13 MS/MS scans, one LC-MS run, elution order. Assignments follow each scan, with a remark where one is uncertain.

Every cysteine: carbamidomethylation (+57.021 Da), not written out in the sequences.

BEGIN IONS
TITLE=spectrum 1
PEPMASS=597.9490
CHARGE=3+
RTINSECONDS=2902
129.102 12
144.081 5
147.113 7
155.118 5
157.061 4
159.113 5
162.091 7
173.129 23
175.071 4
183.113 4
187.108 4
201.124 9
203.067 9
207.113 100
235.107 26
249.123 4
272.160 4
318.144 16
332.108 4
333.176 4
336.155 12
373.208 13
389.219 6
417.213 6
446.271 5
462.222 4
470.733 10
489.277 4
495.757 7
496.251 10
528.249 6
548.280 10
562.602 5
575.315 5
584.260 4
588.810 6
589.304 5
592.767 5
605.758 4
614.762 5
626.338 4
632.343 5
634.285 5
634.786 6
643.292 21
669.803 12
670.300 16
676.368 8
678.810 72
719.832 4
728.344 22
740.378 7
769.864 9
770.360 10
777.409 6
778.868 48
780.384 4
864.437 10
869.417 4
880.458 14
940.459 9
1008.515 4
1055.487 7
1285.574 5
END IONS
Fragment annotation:
147.113  y1 +K
333.176  y3 +GE
489.277  y4 +R
626.338  y5 +H
740.378  y6 +N
869.417  y7 +E
940.459  y8 +A
470.733  y8++
1055.487  y9 +D
528.249  y9++
592.767  y10++ +E
1285.574  y11 +T
643.292  y11++
678.810  y12++ +A
728.344  y13++ +V
778.868  y14++ +T
235.107  b2 +SF
336.155  b3 +T
129.102  y1-H2O
462.222  y8-NH3++
584.260  y10-NH3++
634.285  y11-H2O++
669.803  y12-H2O++
670.300  y12-NH3++
719.832  y13-NH3++
769.864  y14-H2O++
770.360  y14-NH3++
318.144  b3-H2O
417.213  b4-H2O
207.113  a2
173.129  TV-CO internal
183.113  TV-H2O internal
201.124  TV internal
249.123  FT internal
272.160  TVA internal
373.208  TVAT internal
634.786  y11-H2O++ 13C
Peptide call: SFTVATEDAENHRGEK as its M+1 isotope
Probability correct: 0.99

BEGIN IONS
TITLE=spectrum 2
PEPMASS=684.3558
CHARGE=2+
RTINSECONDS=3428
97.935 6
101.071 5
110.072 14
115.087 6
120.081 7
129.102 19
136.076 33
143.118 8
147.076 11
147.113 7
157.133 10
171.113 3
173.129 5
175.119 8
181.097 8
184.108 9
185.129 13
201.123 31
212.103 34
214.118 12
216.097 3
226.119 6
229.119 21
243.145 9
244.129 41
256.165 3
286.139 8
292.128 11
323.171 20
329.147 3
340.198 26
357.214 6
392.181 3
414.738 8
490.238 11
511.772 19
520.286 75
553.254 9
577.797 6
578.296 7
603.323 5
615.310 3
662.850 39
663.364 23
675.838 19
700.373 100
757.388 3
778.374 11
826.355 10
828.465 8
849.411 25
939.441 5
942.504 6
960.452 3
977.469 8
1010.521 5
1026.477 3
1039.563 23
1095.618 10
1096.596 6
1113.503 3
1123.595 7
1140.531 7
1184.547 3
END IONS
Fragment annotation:
175.119  y1 +R
490.238  y5
603.323  y6 +L
700.373  y7 +P
828.465  y8 +K
414.738  y8++
942.504  y9 +N
1039.563  y10 +P
520.286  y10++
577.797  y11++ +D
214.118  b2 +(carb)-GL
329.147  b3 +D
511.772  b10++
675.838  p-NH3++
340.198  PNK internal
578.296  y11++ 13C
Peptide call: (carb)-GLDPNKPLGSNGR
Probability correct: 0.65
Alternatives: something unlisted [0.35]

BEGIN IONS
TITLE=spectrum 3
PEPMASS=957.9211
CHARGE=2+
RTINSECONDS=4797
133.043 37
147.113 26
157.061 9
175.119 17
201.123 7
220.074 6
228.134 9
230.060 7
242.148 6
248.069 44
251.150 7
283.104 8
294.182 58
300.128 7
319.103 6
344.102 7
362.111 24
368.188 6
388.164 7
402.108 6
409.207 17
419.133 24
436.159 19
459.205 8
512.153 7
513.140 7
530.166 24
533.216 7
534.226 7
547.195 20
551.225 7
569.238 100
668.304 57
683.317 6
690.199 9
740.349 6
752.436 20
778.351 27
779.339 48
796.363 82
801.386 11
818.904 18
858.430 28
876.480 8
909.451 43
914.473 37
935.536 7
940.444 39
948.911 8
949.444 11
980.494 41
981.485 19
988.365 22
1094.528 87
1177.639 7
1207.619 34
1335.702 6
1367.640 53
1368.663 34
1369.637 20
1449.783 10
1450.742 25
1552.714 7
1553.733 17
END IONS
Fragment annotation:
147.113  y1 +K
294.182  y2 +F
409.207  y3 +D
569.238  y4 +C
668.304  y5 +V
796.363  y6 +Q
909.451  y7 +I
980.494  y8 +A
1094.528  y9 +N
1207.619  y10 +I
1367.640  y11 +C
1552.714  y13 +GQ
248.069  b2 +CS
362.111  b3 +N
419.133  b4 +G
547.195  b5 +Q
551.225  y4-H2O
778.351  y6-H2O
779.339  y6-NH3
230.060  b2-H2O
344.102  b3-H2O
402.108  b4-NH3
530.166  b5-NH3
690.199  b6-NH3
988.365  b9-NH3
133.043  a1
220.074  a2
948.911  p-NH3++
228.134  IN internal
242.148  IQ internal
300.128  NGQ internal
388.164  CIN internal
Peptide call: CSNGQCINAIQVCDFK as its M+1 isotope
Probability correct: 0.99

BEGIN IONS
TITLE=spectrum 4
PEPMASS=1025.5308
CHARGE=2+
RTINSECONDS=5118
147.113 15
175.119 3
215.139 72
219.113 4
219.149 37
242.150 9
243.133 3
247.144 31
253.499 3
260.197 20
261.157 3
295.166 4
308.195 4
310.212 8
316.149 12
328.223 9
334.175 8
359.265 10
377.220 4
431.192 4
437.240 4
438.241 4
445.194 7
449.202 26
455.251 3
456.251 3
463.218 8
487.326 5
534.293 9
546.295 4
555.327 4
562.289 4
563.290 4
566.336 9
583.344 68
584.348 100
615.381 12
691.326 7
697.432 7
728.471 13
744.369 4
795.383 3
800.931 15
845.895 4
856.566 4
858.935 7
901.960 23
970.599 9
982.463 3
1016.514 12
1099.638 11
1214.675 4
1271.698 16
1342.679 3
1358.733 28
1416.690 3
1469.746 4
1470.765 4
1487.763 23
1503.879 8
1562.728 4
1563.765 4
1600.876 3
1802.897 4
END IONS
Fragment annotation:
147.113  y1 +K
260.197  y2 +L
359.265  y3 +V
487.326  y4 +Q
615.381  y5 +Q
728.471  y6 +L
856.566  y7 +K
970.599  y8 +N
1099.638  y9 +E
1214.675  y10 +D
1271.698  y11 +G
1358.733  y12 +S
1487.763  y13 +E
1600.876  y14 +I
800.931  y14++
1802.897  y16 +SD
901.960  y16++
247.144  b2 +FV
334.175  b3 +S
449.202  b4 +D
562.289  b5 +I
691.326  b6 +E
1562.728  b14
845.895  b15++ +Q
1469.746  y13-H2O
1470.765  y13-NH3
431.192  b4-H2O
1416.690  b13-H2O
219.149  a2
534.293  a5
1016.514  p-NH3++
215.139  IE-CO internal
242.150  LQ internal
243.133  IE internal
316.149  SDI internal
445.194  SDIE internal
563.290  b5 13C
Peptide call: FVSDIESGDENKLQQVLK as its M+1 isotope
Probability correct: 0.99

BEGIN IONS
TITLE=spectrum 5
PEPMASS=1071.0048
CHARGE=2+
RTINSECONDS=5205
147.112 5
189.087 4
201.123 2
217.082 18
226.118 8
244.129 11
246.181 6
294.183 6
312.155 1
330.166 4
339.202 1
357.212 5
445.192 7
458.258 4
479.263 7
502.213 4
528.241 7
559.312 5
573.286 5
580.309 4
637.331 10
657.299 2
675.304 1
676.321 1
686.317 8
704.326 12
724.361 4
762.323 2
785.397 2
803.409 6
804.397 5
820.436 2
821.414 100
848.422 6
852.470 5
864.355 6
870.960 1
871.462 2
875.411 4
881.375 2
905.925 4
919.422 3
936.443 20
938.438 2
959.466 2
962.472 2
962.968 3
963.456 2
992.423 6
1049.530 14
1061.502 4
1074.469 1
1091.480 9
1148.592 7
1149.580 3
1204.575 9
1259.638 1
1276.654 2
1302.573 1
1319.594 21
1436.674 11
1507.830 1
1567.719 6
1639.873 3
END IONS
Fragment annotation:
147.112  y1 +K
294.183  y2 +F
479.263  y4 +GQ
580.309  y5 +T
637.331  y6 +G
724.361  y7 +S
821.414  y8 +P
936.443  y9 +D
1049.530  y10 +I
1148.592  y11 +V
1276.654  y12 +Q
1436.674  y13 +C
1567.719  y14 +M
848.422  y15++ +K
905.925  y16++ +D
962.472  y17++ +I
217.082  b2 +SE
330.166  b3 +I
445.192  b4 +D
573.286  b5 +K
704.326  b6 +M
864.355  b7 +C
992.423  b8 +Q
1091.480  b9 +V
1204.575  b10 +I
1319.594  b11 +D
803.409  y8-H2O
804.397  y8-NH3
919.422  y9-NH3
1259.638  y12-NH3
312.155  b3-H2O
686.317  b6-H2O
1074.469  b9-NH3
1302.573  b11-NH3
189.087  a2
1061.502  p-H2O++
244.129  DK internal
357.212  IDK internal
528.241  PSGTGQ internal
962.968  y17++ 13C
Peptide call: SEIDKMCQVIDPSGTGQFK as its M+1 isotope
Probability correct: 0.99

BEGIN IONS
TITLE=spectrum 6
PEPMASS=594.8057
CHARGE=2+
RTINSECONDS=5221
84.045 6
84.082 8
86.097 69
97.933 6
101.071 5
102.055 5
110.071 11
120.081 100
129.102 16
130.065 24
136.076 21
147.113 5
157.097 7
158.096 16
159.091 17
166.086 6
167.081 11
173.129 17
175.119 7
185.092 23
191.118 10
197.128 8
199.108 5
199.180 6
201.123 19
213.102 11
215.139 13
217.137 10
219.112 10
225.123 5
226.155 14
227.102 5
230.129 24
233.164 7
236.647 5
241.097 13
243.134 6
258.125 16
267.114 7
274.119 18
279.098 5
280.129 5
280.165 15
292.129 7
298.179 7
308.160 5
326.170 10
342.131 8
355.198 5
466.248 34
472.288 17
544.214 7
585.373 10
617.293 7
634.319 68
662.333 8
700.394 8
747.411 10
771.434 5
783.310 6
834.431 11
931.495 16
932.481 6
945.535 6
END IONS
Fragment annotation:
166.086  y1 +F
280.129  y2 +N
634.319  y5 +PKE
747.411  y6 +I
834.431  y7 +S
931.495  y8 +P
466.248  y8++
258.125  b2 +WA
617.293  y5-NH3
230.129  a2
157.097  PS-CO internal
167.081  PS-H2O internal
173.129  SI-CO internal
185.092  PS internal
201.123  SI internal
226.155  PK internal
280.165  PSI-H2O internal
298.179  PSI internal
355.198  PKE internal
84.045  imm. E-H2O
84.082  imm. K-NH3
86.097  imm. L/I
102.055  imm. E
120.081  imm. F
159.091  imm. W
Peptide call: WAPSIPKENF
Probability correct: 0.99

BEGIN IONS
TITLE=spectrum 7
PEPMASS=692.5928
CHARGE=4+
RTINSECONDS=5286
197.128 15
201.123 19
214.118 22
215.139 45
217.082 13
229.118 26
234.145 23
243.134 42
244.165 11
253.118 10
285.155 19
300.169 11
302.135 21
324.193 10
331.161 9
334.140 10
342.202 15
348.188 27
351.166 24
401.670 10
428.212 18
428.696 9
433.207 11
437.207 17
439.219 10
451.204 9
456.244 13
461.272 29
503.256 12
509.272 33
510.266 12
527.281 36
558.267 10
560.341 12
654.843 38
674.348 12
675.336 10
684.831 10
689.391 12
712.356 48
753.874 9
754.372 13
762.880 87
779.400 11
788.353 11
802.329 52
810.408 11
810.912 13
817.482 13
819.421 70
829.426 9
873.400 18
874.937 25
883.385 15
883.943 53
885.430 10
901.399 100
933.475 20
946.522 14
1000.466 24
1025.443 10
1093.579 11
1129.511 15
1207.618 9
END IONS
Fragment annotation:
234.145  y2 +SK
348.188  y3 +N
461.272  y4 +L
560.341  y5 +V
817.482  y7 +KE
946.522  y8 +E
1093.579  y9 +F
1207.618  y10 +N
654.843  y11++ +T
712.356  y12++ +D
762.880  y13++ +T
819.421  y14++ +L
883.943  y15++ +E
933.475  y16++ +V
558.267  b7
802.329  b9 +ED
401.670  b9++
901.399  b10 +V
451.204  b10++
1000.466  b11 +V
1129.511  b12 +E
331.161  y3-NH3
753.874  y13-H2O++
754.372  y13-NH3++
810.408  y14-H2O++
810.912  y14-NH3++
874.937  y15-H2O++
883.385  b10-H2O
873.400  a10
197.128  LT-H2O internal
201.123  VE-CO internal
215.139  LT internal
217.082  TD internal
229.118  VE internal
243.134  EL internal
324.193  VEL-H2O internal
342.202  VEL internal
456.244  EVLN internal
Peptide call: GGSGGNKEDVVELTDTNFEKEVLNSK as its M+1 isotope
Probability correct: 0.99

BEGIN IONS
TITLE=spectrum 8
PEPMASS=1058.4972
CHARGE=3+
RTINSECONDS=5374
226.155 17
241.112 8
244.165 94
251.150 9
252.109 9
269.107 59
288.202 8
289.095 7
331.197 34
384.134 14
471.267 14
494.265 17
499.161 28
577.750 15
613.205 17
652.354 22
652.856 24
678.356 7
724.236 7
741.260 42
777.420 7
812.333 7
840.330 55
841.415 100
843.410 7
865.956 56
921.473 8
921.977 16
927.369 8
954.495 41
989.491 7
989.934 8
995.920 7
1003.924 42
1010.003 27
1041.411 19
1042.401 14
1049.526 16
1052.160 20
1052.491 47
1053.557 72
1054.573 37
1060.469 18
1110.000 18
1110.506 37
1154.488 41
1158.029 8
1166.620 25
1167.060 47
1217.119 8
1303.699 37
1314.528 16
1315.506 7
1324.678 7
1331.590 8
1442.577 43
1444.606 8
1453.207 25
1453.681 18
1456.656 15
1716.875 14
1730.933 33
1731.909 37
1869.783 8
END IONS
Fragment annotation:
244.165  y2 +PK
331.197  y3 +S
494.265  y4 +Y
841.415  y7 +PSY
954.495  y8 +L
1053.557  y9 +V
1303.699  y11 +HI
652.354  y11++
1730.933  y16
865.956  y16++
1010.003  y18++ +CQ
269.107  b2 +HM
384.134  b3 +D
499.161  b4 +D
613.205  b5 +N
741.260  b6 +Q
840.330  b7 +V
927.369  b8 +S
1041.411  b9 +N
1154.488  b10 +I
577.750  b10++
1314.528  b11 +C
1442.577  b12 +Q
1869.783  b17
1003.924  b18++ +H
1060.469  b19++ +I
1110.000  b20++ +V
226.155  y2-H2O
921.473  y17-NH3++
724.236  b6-NH3
1158.029  b21-NH3++
1331.590  b24-NH3++
1456.656  b26-NH3++
241.112  a2
812.333  a7
1052.160  p-H2O+++
1052.491  p-NH3+++
251.150  HI internal
289.095  CQ internal
652.856  y11++ 13C
921.977  y17-NH3++ 13C
1110.506  b20++ 13C
Peptide call: HMDDNQVSNICQPSSGVHIVLPSYYSPK as its M+1 isotope
Probability correct: 0.99

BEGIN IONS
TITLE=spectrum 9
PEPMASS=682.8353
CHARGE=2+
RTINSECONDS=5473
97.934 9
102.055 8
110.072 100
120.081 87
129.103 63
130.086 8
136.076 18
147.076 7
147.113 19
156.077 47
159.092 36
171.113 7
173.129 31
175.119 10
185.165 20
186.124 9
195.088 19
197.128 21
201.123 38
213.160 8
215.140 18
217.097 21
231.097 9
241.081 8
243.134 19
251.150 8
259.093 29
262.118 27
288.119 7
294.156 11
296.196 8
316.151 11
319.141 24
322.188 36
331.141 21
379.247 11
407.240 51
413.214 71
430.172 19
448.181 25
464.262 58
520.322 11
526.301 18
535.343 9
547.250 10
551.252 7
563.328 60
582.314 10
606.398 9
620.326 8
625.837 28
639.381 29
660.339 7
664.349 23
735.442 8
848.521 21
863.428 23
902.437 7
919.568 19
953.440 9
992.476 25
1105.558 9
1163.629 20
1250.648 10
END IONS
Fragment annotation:
175.119  y1 +R
322.188  y2 +F
551.252  y4 +ND
664.349  y5 +I
863.428  y7 +QA
992.476  y8 +E
1105.558  y9 +I
259.093  b2 +EE
241.081  b2-H2O
102.055  a1
231.097  a2
120.081  imm. F
Peptide call: EEIEQAINDFR as its M+1 isotope
Probability correct: 0.80
Alternatives: something unlisted [0.20]

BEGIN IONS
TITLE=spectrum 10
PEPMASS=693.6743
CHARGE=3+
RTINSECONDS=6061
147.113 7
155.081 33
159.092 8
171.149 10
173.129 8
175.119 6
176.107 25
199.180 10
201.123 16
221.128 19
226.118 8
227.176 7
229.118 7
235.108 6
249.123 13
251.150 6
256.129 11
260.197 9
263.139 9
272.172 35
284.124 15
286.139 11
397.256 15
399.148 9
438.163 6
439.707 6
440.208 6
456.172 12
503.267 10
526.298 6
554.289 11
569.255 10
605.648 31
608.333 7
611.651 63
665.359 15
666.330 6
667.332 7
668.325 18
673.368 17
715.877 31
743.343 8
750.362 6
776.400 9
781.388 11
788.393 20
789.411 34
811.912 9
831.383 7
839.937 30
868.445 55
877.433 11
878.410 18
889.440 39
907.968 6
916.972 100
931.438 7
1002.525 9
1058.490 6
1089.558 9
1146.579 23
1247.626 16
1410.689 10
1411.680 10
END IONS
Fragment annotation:
147.113  y1 +K
260.197  y2 +L
397.256  y3 +H
526.298  y4 +E
673.368  y5 +F
788.393  y6 +D
889.440  y7 +T
1002.525  y8 +L
1089.558  y9 +S
1146.579  y10 +G
1247.626  y11 +T
1410.689  y12 +Y
155.081  b2 +GP
284.124  b3 +E
456.172  b5 +GD
569.255  b6 +I
668.325  b7 +V
831.383  b8 +Y
438.163  b5-H2O
256.129  a3
286.139  GDI internal
399.148  PEGD internal
Peptide call: GPEGDIVYTGSLTDFEHLK as its M+1 isotope
Probability correct: 0.99

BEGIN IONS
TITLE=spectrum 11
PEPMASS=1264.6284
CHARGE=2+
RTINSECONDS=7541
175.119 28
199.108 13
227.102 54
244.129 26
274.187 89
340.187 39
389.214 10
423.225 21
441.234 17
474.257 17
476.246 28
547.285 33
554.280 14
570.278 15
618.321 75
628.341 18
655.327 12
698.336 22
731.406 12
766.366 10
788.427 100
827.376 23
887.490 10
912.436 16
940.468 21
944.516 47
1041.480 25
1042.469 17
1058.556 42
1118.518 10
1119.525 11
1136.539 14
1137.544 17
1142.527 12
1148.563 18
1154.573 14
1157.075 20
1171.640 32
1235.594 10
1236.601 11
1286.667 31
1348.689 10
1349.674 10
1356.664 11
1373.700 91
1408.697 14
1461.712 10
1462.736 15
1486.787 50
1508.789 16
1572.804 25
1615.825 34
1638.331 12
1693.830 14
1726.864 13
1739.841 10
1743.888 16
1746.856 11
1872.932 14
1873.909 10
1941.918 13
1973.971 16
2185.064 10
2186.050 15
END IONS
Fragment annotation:
175.119  y1 +R
274.187  y2 +V
389.214  y3 +D
476.246  y4 +S
547.285  y5 +A
618.321  y6 +A
731.406  y7 +I
788.427  y8 +G
887.490  y9 +V
944.516  y10 +G
1058.556  y11 +N
1171.640  y12 +L
1286.667  y13 +D
1373.700  y14 +S
1486.787  y15 +I
1615.825  y16 +E
1743.888  y17 +Q
1872.932  y18 +E
1973.971  y19 +T
1157.075  y22++ +PEL
554.280  b5
655.327  b6 +T
912.436  b8 +EQ
1041.480  b9 +E
1154.573  b10 +I
1739.841  b16
1356.664  y14-NH3
1726.864  y17-NH3
1148.563  y22-NH3++
766.366  b7-H2O
1136.539  b10-H2O
1137.544  b10-NH3
199.108  PE-CO internal
227.102  PE internal
340.187  PEL internal
441.234  PELT internal
570.278  PELTE internal
698.336  PELTEQ internal
Peptide call: DVPELTEQEISDLNGVGIAASDVR as its M+1 isotope
Probability correct: 0.99

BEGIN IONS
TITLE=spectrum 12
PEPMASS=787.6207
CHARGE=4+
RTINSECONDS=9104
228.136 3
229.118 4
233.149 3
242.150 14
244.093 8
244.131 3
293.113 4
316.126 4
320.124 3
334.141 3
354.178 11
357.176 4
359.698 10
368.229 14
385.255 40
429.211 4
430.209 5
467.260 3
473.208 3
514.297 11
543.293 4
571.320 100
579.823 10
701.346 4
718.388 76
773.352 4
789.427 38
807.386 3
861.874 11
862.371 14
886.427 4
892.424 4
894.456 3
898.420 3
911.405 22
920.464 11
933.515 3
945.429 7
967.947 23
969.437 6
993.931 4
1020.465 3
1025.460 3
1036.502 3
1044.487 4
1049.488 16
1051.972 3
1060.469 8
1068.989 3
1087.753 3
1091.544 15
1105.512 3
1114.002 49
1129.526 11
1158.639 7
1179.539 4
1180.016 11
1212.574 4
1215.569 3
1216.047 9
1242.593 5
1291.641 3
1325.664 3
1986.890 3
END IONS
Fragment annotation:
385.255  y3 +PLR
514.297  y4 +E
571.320  y5 +G
718.388  y6 +F
359.698  y6++
789.427  y7 +A
920.464  y8 +M
1212.574  y10 +YE
1325.664  y11 +L
242.150  b2 +IQ
357.176  b3 +D
701.346  b6 +KES
473.208  b8++ +ED
1044.487  b9 +V
861.874  b14++
911.405  b15++ +V
967.947  b16++ +L
1114.002  b18++ +YE
368.229  y3-NH3
467.260  b4-H2O
1049.488  p+++
244.093  QD internal
244.131  DK internal
293.113  YE internal
316.126  FGE-H2O internal
334.141  FGE internal
862.371  b14++ 13C
Peptide call: IQDKESEDVYCFAHVLYEMAFGEPLR as its M+1 isotope
Probability correct: 0.99

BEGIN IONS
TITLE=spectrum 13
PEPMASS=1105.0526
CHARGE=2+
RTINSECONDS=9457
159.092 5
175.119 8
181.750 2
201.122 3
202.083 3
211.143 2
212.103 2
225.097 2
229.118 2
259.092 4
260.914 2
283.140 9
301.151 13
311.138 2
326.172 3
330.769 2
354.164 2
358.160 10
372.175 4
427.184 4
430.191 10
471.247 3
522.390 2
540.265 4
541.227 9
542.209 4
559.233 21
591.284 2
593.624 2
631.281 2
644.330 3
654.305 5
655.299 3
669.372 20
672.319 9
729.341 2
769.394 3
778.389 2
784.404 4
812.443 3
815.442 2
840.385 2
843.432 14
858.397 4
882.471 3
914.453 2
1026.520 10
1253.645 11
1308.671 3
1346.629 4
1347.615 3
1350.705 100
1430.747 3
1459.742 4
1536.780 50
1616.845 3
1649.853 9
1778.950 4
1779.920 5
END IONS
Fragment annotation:
175.119  y1 +R
669.372  y5
784.404  y6 +D
1026.520  y8 +IE
1253.645  y10 +NI
1350.705  y11 +P
1536.780  y12 +W
1649.853  y13 +I
202.083  b2 +NS
301.151  b3 +V
430.191  b4 +E
559.233  b5 +E
672.319  b6 +I
858.397  b7 +W
283.140  b3-H2O
541.227  b5-H2O
542.209  b5-NH3
654.305  b6-H2O
655.299  b6-NH3
840.385  b7-H2O
201.122  VE-CO internal
212.103  PN internal
229.118  VE internal
259.092  EE internal
354.164  EEI-H2O internal
358.160  VEE internal
372.175  EEI internal
471.247  VEEI internal
159.092  imm. W
Peptide call: NSVEEIWPNIIEDFTFVR as its M+1 isotope
Probability correct: 0.99

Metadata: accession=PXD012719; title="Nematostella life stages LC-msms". The sample comes from Nematostella vectensis. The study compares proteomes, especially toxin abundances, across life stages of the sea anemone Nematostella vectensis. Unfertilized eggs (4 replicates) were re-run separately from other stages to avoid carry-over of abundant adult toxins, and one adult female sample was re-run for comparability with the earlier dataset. The digesting enzyme was trypsin. Precursors were fragmented using HCD; instrument: Q Exactive.